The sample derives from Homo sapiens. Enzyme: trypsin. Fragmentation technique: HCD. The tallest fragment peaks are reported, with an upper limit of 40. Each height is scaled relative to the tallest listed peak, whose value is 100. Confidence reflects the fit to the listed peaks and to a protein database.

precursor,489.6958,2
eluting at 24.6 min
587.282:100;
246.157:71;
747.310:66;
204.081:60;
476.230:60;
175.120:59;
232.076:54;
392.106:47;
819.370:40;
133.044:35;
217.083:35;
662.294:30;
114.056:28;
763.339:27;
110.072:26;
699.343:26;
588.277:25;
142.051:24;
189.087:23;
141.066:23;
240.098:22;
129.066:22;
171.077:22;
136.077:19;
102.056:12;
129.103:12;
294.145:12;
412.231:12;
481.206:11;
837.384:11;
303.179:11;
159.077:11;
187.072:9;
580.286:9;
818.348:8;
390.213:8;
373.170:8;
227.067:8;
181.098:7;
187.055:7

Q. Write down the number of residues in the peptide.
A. Residue count: 8.

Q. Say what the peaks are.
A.
175.120: y1 +R
246.157: y2 +A
587.282: y5 +PED
294.145: y5 2+
747.310: y6 +C(cam)
818.348: y7 +A
232.076: b2 +C(cam)A
392.106: b3 +C(cam)
133.044: a1
204.081: a2
159.077: internal DA-CO
187.072: internal DA
102.056: imm(E)

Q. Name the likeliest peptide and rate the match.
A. C(cam)AC(cam)PEDAR
Confidence: 98%
Alternatives: -

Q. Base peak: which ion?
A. That peak, m/z 587.282, is y5: the last 5 residues (PEDAR), charge 1+.